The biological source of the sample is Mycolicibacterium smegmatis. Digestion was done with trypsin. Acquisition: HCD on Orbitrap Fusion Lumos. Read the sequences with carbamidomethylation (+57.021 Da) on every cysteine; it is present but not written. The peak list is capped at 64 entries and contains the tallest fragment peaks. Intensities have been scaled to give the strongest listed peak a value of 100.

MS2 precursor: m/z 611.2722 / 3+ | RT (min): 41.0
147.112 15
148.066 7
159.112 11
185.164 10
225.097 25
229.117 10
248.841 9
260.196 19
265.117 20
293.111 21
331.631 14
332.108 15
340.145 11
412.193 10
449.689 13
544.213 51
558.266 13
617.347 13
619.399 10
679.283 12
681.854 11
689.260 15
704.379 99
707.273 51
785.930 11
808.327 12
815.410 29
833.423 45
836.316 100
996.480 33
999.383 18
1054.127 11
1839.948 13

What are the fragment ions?
147.112  y1 +K
260.196  y2 +L
617.347  y5 +EDL
704.379  y6 +S
833.423  y7 +E
996.480  y8 +Y
225.097  b2 +SH
544.213  b5 +GFD
707.273  b6 +Y
836.316  b7 +E
999.383  b8 +Y
815.410  y7-H2O
689.260  b6-H2O
679.283  a6
808.327  a7
229.117  internal DL
265.117  internal YE-CO
293.111  internal YE
332.108  internal SED

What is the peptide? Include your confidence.
SHGFDYEYESEDLLK
Probability: 0.99

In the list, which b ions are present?
b2, b5, b6, b7 and b8.

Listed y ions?
y1, y2, y5, y6, y7 and y8.